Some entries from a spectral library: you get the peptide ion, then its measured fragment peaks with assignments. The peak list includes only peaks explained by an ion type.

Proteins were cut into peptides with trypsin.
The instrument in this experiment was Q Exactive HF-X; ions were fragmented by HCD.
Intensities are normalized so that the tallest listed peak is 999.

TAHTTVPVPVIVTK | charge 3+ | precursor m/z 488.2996
110.073	117	immonium H
129.104	248	y1-H2O
130.089	97	y1-NH3
147.115	252	y1
248.163	146	y2
310.154	54	b3
310.217	331	int PVI
328.725	447	y6^2
345.687	180	b7-H2O^2
347.234	172	y3
354.693	159	b7^2
409.287	149	int VPVI
460.319	218	y4
494.240	134	b5-H2O
512.255	81	b5
559.387	106	y5
593.313	443	b6-H2O
611.323	494	b6
656.444	999	y6
Reliability: secure